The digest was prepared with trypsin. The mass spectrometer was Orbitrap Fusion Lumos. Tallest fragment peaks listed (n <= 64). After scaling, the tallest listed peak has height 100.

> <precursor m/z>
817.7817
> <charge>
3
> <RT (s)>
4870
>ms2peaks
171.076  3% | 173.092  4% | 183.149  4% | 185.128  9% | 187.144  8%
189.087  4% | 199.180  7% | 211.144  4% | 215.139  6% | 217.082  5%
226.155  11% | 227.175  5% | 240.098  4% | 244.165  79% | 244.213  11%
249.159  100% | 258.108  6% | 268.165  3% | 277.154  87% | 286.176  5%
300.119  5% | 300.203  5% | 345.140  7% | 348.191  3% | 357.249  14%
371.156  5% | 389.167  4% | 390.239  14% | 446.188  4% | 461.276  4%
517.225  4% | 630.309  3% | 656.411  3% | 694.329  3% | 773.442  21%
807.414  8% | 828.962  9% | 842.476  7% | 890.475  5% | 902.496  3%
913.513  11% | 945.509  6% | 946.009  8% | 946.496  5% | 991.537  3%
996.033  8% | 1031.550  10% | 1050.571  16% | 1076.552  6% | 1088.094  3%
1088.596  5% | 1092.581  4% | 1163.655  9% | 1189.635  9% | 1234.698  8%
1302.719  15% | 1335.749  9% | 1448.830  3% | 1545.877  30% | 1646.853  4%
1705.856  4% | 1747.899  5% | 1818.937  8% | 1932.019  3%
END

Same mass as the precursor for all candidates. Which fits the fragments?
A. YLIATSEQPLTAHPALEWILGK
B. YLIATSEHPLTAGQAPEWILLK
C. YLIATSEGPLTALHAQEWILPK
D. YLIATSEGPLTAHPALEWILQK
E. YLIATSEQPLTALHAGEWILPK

E, YLIATSEQPLTALHAGEWILPK.

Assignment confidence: high, 99%
Matched peaks:
mz,ion
171.08,internal-TS-H2O
173.09,internal-AT
183.15,internal-PL-CO
185.13,internal-IA
187.14,internal-LT-CO
189.09,internal-TS
199.18,internal-LI-CO
211.14,internal-PL
215.14,internal-LT
217.08,internal-SE
226.16,y2-H2O+
227.18,internal-LI
240.10,internal-EQ-H2O
244.17,y2+
249.16,a2+
258.11,internal-EQ
268.17,internal-IAT-H2O
277.15,b2+
286.18,internal-IAT
345.14,internal-SEQ
357.25,y3+
389.17,internal-ATSE
390.24,b3+
446.19,internal-TSEQ
461.28,b4+
656.41,y5+
773.44,y14++
828.96,y15-NH3++
842.48,y7+
913.51,y8+
945.51,y17++
946.01,y17++ isotope
996.03,y18++
1031.55,y19++
1050.57,y9+
1088.09,y20++
1088.60,y20++ isotope
1163.66,y10+
1234.70,y11+
1335.75,y12+
1448.83,y13+
1545.88,y14+